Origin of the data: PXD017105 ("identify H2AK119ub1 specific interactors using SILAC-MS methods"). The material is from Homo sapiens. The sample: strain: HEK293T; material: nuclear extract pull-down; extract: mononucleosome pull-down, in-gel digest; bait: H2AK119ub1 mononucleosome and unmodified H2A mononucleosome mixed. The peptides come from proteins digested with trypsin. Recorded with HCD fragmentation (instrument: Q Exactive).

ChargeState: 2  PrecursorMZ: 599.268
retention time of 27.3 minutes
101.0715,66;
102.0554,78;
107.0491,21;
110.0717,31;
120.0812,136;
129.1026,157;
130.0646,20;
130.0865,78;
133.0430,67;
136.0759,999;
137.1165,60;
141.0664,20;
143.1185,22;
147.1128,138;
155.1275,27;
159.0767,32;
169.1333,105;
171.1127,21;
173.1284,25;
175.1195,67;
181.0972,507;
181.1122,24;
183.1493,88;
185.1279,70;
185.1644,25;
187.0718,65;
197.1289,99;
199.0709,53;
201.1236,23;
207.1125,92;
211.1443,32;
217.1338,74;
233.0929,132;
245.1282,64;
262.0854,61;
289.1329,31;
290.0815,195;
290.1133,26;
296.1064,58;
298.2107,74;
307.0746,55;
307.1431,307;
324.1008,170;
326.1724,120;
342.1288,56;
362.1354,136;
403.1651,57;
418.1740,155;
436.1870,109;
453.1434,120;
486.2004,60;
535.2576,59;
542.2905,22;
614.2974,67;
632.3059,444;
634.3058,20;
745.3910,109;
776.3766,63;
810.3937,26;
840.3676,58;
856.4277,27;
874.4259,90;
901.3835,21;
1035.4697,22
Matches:
#1 YC[Carbamidomethyl]ELPVEC[Carbamidomethyl]K (confidence 99%)
Intensity explained: 65%
Bond coverage: 7 of 8
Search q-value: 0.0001
Precursor neutral mass: 1196.521 Da
Order not shown by the fragments: Y1-C2
Marked peaks:
101.0715,66 unknown;
102.0554,78 immonium E;
107.0491,21 unknown;
110.0717,31 unknown;
120.0812,136 unknown;
129.1026,157 y1-H2O;
130.0646,20 unknown;
130.0865,78 y1-NH3;
133.0430,67 immonium C(cam);
136.0759,999 immonium Y;
137.1165,60 unknown;
141.0664,20 unknown;
143.1185,22 unknown;
147.1128,138 y1;
155.1275,27 unknown;
159.0767,32 unknown;
169.1333,105 int. PV-CO;
171.1127,21 unknown;
173.1284,25 unknown;
175.1195,67 unknown;
181.0972,507 unknown;
181.1122,24 unknown;
183.1493,88 int. LP-CO;
185.1279,70 unknown;
185.1644,25 unknown;
187.0718,65 unknown;
197.1289,99 int. PV;
199.0709,53 unknown;
201.1236,23 unknown;
207.1125,92 unknown;
211.1443,32 int. LP;
217.1338,74 unknown;
233.0929,132 unknown;
245.1282,64 unknown;
262.0854,61 int. C[Carbamidomethyl]E-CO;
289.1329,31 y2-H2O;
290.0815,195 int. C[Carbamidomethyl]E;
290.1133,26 y2-NH3;
296.1064,58 a2;
298.2107,74 unknown;
307.0746,55 unknown;
307.1431,307 y2;
324.1008,170 b2;
326.1724,120 int. PVE;
342.1288,56 unknown;
362.1354,136 unknown;
403.1651,57 int. C[Carbamidomethyl]EL;
418.1740,155 y3-H2O;
436.1870,109 y3;
453.1434,120 b3;
486.2004,60 int. PVEC[Carbamidomethyl];
535.2576,59 y4;
542.2905,22 unknown;
614.2974,67 y5-H2O;
632.3059,444 y5;
634.3058,20 unknown;
745.3910,109 y6;
776.3766,63 unknown;
810.3937,26 unknown;
840.3676,58 unknown;
856.4277,27 y7-H2O;
874.4259,90 y7;
901.3835,21 unknown;
1035.4697,22 unknown